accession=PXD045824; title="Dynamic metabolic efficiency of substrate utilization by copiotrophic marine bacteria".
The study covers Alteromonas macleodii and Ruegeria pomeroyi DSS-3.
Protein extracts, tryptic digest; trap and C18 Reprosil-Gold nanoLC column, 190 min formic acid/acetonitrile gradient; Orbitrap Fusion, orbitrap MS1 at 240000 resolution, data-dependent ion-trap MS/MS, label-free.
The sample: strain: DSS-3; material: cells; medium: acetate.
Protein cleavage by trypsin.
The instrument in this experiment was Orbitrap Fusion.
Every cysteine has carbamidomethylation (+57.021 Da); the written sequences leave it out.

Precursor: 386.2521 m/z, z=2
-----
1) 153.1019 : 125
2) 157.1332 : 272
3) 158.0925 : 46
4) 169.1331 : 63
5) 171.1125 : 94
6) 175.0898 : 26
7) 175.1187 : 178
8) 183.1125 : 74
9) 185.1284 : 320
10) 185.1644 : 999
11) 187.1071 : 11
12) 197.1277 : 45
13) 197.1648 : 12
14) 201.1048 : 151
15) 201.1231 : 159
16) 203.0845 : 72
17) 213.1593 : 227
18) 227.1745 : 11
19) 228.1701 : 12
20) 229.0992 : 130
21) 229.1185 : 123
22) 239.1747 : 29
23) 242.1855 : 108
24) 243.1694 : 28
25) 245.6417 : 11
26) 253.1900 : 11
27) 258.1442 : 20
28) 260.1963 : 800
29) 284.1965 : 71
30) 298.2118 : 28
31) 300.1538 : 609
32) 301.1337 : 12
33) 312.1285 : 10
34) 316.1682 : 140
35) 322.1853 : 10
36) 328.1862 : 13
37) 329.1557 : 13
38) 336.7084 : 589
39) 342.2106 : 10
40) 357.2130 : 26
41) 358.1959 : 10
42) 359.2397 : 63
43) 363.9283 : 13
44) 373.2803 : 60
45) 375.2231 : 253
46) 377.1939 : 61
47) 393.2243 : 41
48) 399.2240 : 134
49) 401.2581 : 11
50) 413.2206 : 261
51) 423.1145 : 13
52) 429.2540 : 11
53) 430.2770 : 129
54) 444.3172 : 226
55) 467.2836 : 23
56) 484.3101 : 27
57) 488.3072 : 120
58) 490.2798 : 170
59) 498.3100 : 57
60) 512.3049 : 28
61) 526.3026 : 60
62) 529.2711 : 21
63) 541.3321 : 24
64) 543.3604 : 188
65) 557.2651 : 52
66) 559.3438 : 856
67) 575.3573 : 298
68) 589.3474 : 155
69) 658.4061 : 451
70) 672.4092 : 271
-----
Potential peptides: {"IVALDLK": 0.75}
Measured neutral mass: 770.490 Da
Matched peaks: 260.1963 -> y2+ | 375.2231 -> y3+ | 488.3072 -> y4+ | 559.3438 -> y5+ | 658.4061 -> y6+ | 213.1593 -> b2+ | 284.1965 -> b3+ | 512.3049 -> b5+ | 242.1855 -> y2-H2O+ | 243.1694 -> y2-NH3+ | 357.2130 -> y3-H2O+ | 358.1959 -> y3-NH3+ | 541.3321 -> y5-H2O+ | 185.1644 -> a2+ | 484.3101 -> a5+ | 300.1538 -> int(ALD) | 399.2240 -> int(VALD)